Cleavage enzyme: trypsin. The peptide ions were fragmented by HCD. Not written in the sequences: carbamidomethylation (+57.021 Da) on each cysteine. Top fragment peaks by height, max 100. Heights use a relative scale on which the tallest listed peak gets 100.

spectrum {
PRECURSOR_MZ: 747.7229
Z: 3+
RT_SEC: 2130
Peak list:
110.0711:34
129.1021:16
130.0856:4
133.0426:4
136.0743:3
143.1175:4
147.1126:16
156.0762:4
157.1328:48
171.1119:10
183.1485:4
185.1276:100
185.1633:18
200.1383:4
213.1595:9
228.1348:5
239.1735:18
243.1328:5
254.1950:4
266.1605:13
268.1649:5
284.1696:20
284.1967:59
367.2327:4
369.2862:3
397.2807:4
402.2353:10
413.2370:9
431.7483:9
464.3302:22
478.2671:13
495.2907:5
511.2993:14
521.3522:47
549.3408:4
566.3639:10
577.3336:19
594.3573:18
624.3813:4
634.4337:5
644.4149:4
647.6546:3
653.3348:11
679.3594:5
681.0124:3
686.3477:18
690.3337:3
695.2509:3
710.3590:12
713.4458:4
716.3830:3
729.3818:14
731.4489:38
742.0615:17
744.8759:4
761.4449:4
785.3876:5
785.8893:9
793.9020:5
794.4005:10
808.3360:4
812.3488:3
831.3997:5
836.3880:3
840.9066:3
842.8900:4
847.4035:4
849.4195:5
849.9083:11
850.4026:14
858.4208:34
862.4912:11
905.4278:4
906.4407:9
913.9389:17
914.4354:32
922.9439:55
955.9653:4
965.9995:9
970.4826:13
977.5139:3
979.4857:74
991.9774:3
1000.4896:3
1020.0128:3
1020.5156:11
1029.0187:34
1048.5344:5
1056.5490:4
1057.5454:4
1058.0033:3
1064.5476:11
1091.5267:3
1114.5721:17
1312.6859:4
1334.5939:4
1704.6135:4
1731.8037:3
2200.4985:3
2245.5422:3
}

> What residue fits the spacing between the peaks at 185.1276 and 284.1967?
The peaks are 99.0691 apart, matching valine (V) with residue mass 99.0684.

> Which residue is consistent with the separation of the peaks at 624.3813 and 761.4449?
The gap comes to 137.0636. The residue that fits is histidine (H), residue mass 137.0589.

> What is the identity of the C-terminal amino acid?
Lysine, symbol K.

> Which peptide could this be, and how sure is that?
* LAVLEEETNKHDTHINIHK (99%)

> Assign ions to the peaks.
147.1126 -> y(1), 284.1696 -> y(2), 511.2993 -> y(4), 624.3813 -> y(5), 761.4449 -> y(6), 862.4912 -> y(7), 431.7483 -> y(7)++, 977.5139 -> y(8), 1114.5721 -> y(9), 729.3818 -> y(12)++, 793.9020 -> y(13)++, 858.4208 -> y(14)++, 1029.0187 -> y(17)++, 686.3477 -> y(17)+++, 1064.5476 -> y(18)++, 185.1276 -> b(2), 284.1967 -> b(3), 397.2807 -> b(4), 690.3337 -> b(12)++, 922.9439 -> b(16)++, 979.4857 -> b(17)++, 129.1021 -> y(1)-H2O, 130.0856 -> y(1)-NH3, 266.1605 -> y(2)-H2O, 785.3876 -> y(13)-NH3++, 849.4195 -> y(14)-H2O++, 849.9083 -> y(14)-NH3++, 1020.0128 -> y(17)-H2O++, 1020.5156 -> y(17)-NH3++, 913.9389 -> b(16)-H2O++, 914.4354 -> b(16)-NH3++, 970.4826 -> b(17)-H2O++, 157.1328 -> a(2), 369.2862 -> a(4), 143.1175 -> AV-CO internal, 171.1119 -> AV internal, 185.1633 -> VL-CO internal, 200.1383 -> IN-CO internal, 213.1595 -> VL internal, 228.1348 -> IN internal, 243.1328 -> LE internal, 413.2370 -> AVLE internal, 110.0711 -> Imm-H, 785.8893 -> y(13)-NH3++ 13C, 794.4005 -> y(13)++ 13C, 850.4026 -> y(14)-NH3++ 13C